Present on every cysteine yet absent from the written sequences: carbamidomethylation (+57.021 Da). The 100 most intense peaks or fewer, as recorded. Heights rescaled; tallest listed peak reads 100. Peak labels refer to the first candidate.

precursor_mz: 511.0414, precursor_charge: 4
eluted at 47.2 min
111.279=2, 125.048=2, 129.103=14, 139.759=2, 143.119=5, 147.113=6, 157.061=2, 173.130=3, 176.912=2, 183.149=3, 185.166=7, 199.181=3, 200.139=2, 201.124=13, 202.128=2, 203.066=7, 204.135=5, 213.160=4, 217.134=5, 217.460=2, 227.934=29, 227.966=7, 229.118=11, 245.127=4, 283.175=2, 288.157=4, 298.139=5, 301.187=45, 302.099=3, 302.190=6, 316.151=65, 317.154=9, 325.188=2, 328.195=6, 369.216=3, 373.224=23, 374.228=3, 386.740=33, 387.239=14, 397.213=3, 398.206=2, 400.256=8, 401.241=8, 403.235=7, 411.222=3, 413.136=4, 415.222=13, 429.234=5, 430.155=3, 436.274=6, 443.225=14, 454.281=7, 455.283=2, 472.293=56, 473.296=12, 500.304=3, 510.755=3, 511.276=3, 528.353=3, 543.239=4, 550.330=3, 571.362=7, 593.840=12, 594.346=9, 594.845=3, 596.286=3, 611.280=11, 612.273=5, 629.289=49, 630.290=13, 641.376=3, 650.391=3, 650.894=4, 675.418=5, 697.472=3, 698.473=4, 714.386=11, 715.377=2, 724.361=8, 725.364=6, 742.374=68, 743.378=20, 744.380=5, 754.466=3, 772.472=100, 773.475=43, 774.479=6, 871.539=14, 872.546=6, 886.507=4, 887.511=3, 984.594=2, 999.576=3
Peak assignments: 147.113 is y1 +K | 204.135 is y2 +G | 301.187 is y3 +P | 400.256 is y4 +V | 528.353 is y5 +K | 675.418 is y6 +F | 772.472 is y7 +P | 386.740 is y7(2+) | 871.539 is y8 +V | 436.274 is y8(2+) | 550.330 is y10(2+) +DI | 593.840 is y11(2+) +S | 650.391 is y12(2+) +L | 200.139 is b2 +KA | 328.195 is b3 +Q | 443.225 is b4 +D | 629.289 is b6 +EG | 742.374 is b7 +L | 129.103 is y1-18 | 283.175 is y3-18 | 611.280 is b6-18 | 724.361 is b7-18 | 173.130 is internal LS-28 | 185.166 is internal IV-28 | 201.124 is internal LS | 203.066 is internal SD | 213.160 is internal IV | 217.134 is internal PF-28 | 229.118 is internal DI | 245.127 is internal PF | 298.139 is internal LSD-18 | 302.099 is internal DEG | 316.151 is internal LSD | 373.224 is internal PFK | 415.222 is internal SDIV | 429.234 is internal LLSD | 430.155 is internal QDEG | 472.293 is internal VPFK | 202.128 is internal LS 13C | 302.190 is y3 13C | 317.154 is internal LSD 13C | 374.228 is internal PFK 13C | 387.239 is y7(2+) 13C | 473.296 is internal VPFK 13C | 594.346 is y11(2+) 13C | 594.845 is y11(2+) 13C2 | 630.290 is b6 13C | 650.894 is y12(2+) 13C | 725.364 is b7-18 13C | 743.378 is b7 13C | 744.380 is b7 13C2 | 773.475 is y7 13C | 774.479 is y7 13C2 | 872.546 is y8 13C
Candidate: KAQDEGLLSDIVPFKVPGK [0.99]
Elemental formula: C93H153N23O28
Calculated monoisotopic mass: 2040.1255 Da
Intensity explained: 83%
Cleavages seen: 15 of 18
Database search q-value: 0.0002
Residues the ladder does not order: K1-A2, E5-G6, D10-I11

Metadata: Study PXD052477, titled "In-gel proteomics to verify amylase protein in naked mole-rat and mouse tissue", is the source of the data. The study covers Mus musculus and Heterocephalus glaber. The protease used was trypsin. The mass spectrometer used was Orbitrap Exploris 480, with HCD as the fragmentation method.